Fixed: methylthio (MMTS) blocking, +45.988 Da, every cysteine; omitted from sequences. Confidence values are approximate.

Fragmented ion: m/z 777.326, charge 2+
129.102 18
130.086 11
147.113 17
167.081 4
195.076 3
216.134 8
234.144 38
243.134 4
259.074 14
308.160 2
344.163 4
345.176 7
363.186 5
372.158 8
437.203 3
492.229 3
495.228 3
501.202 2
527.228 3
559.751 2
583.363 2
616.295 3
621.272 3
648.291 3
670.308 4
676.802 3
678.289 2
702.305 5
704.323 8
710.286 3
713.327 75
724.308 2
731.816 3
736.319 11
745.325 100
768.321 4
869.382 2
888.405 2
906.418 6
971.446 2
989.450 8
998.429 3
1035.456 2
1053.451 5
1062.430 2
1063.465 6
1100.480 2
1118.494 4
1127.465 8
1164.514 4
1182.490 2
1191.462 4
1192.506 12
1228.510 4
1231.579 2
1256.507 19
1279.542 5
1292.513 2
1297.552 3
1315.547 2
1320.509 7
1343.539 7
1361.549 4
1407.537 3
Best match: (-17.03)-QM(+15.99)LEM(+15.99)EREEESK (firm, 99%)
Modified residues: cyclisation to pyroglutamate on the N-terminus, oxidation on M2 and oxidation on M5 | Elemental formula: C61H100N16O27S2 | Calculated mass: 1552.6385 Da | Residues the ladder does not order: Q1-M2, E6-R7
Labelled peaks: [(129.10, "y1-H2O"), (130.09, "y1-NH3"), (147.11, "y1"), (195.08, "b2-CH4SO"), (216.13, "y2-H2O"), (234.14, "y2"), (259.07, "b2"), (308.16, "b3-CH4SO"), (344.16, "a3"), (345.18, "y3-H2O"), (363.19, "y3"), (372.16, "b3"), (437.20, "b4-CH4SO"), (492.23, "y4"), (495.23, "y8-CH4SO++"), (501.20, "b4"), (527.23, "y8++"), (616.30, "y10-CH4SO++"), (621.27, "y5"), (648.29, "y10++"), (745.33, "precursor-CH4SO++"), (768.32, "precursor-H2O++"), (869.38, "b7-CH4SO"), (888.41, "y7-H2O"), (906.42, "y7"), (989.45, "y8-CH4SO"), (998.43, "b8-CH4SO"), (1053.45, "y8"), (1062.43, "b8"), (1118.49, "y9-CH4SO"), (1127.47, "b9-CH4SO"), (1182.49, "y9"), (1191.46, "b9"), (1231.58, "y10-CH4SO"), (1256.51, "b10-CH4SO"), (1292.51, "a10"), (1320.51, "b10"), (1343.54, "b11-CH4SO"), (1407.54, "b11")]

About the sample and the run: In terms of species, the sample is from Marchantia polymorpha. The enzyme used for digestion was trypsin. Instrument: Orbitrap Exploris 480 (fragmentation by HCD).